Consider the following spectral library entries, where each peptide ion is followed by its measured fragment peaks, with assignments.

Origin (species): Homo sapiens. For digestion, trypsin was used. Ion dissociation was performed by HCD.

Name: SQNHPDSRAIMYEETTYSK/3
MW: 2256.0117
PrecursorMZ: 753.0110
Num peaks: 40
105.066 22
110.071 32 immonium H
129.102 42 y1-H2O
130.086 26 y1-NH3
136.076 70 immonium Y
147.113 46 y1
203.104 13 internal TT
207.114 10
216.098 55 b2
231.098 9 internal ET
234.145 63 y2
252.109 18 internal NH
330.140 9 b3
397.209 26 y3
439.205 46 a4
467.198 37 b4
553.770 9 b10++
619.796 16
679.274 33 b6
681.309 10 y17+++
683.108 9
701.333 9
728.335 18 y6
747.000 10 precursor-H2O+++
747.342 36 precursor-NH3+++
765.342 17 b13++
765.848 22 b13++ iso1
789.879 48 y13++
790.379 98
861.405 8
866.426 16
895.919 100 y15++
900.395 9
921.908 17 b16-H2O++
922.403 32 b8
931.410 19
964.946 34
976.430 21 b9-NH3
1003.942 10 b17-NH3++
1021.462 32 y17++
Match probability: 0.99

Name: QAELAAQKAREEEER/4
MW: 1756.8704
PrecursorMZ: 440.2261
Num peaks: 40
129.102 23
155.081 59
173.092 9 internal AE-CO
175.119 24 y1
182.092 11 b2-H2O
183.076 24 b2-NH3
197.128 17
201.087 8 internal AE
215.139 18
304.161 32 y2
311.134 19 b3-H2O
312.118 10 b3-NH3
327.687 20
386.194 13
386.523 21
404.197 13
408.226 38
415.877 37 y10+++
424.219 31 b4-H2O
431.465 20
431.716 16
435.721 83 precursor-H2O++++
435.972 84 precursor-NH3++++
459.716 54 y7++
477.250 28 y12+++
495.255 35 b5-H2O
514.261 75
515.256 8 y8-NH3++
523.764 96 y8++
566.292 14 b6-H2O
578.787 8 y9-H2O++
579.280 29 y9-NH3++
580.955 9
587.793 71 y9++
605.792 10
614.798 8 y10-NH3++
623.311 89 y10++
650.316 10 y11-NH3++
658.830 100 y11++
715.371 19 y12++
Match probability: 0.99

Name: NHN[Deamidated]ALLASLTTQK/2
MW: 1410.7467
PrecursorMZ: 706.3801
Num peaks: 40
110.071 68 immonium H
115.087 14
120.081 25
129.102 30 y1-H2O
130.086 13 y1-NH3
136.076 15
143.081 24
147.113 35 y1
167.093 23
175.118 50
195.088 33
235.083 40 b2-NH3
239.113 100
242.150 10
251.150 10
252.109 80 b2
258.144 13 y2-NH3
288.203 63
291.166 12
352.198 34
367.136 34 b3
376.219 13 y3
402.246 14
417.245 29
423.235 13
438.174 29 b4
477.267 10 y4
501.315 15
551.259 12 b5
606.324 60
619.302 12
677.384 15 y6
735.373 24 b7
747.478 29
748.419 27 y7
861.504 39 y8
879.421 27
950.457 12
974.584 14 y9
1160.654 42 y11
Match probability: 0.99

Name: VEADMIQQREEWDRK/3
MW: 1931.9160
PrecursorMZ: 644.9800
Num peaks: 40
102.055 27 immonium E
110.071 28
120.081 16
129.102 41 y1-H2O
130.086 18 y1-NH3
136.076 28
147.113 31 y1
183.113 16
201.123 78 a2
215.139 15
229.118 53 b2
303.214 15 y2
312.155 17
401.177 6
456.728 37
508.279 24
574.528 24
574.775 15
595.311 31
635.968 8
638.320 8
694.355 14 y10++
694.860 15 y10++ iso1
754.348 6
758.371 14
759.881 27 y11++
788.866 22
789.360 26
815.390 26
817.390 24 y12++
844.888 17
852.907 100 y13++
908.913 8 y14-NH3++
912.446 58
917.431 44 y14++
917.930 58 y14++ iso1
978.882 6
1023.461 7
1041.473 7
1120.472 14
Match probability: 0.99

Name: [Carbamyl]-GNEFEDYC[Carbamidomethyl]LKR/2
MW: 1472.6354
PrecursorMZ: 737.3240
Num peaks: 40
120.080 19 immonium F
129.102 20
136.075 8 immonium Y
172.071 46
175.119 54 y1
215.077 37 b2
226.081 8 internal NE-H2O
244.092 20 internal NE
249.122 14 internal EF-CO
256.092 7
277.117 10 internal EF
284.087 17
301.113 20
303.213 15 y2
316.125 11 a3
327.093 24 b3-NH3
344.119 48 b3
385.150 10
392.144 8 internal FED
403.160 9
416.296 13 y3
446.165 9
483.227 8 y7-H2O++
565.767 11 y8++
576.327 25 y4
584.350 14
585.352 17
607.821 7
621.283 9 y9-H2O++
739.389 72 y5
799.486 7
837.390 8 y6-NH3
854.416 73 y6
885.467 10
959.514 9
965.447 20 y7-H2O
983.458 100 y7
1130.526 78 y8
1241.553 7 y9-H2O
1259.569 16 y9
Match probability: 0.99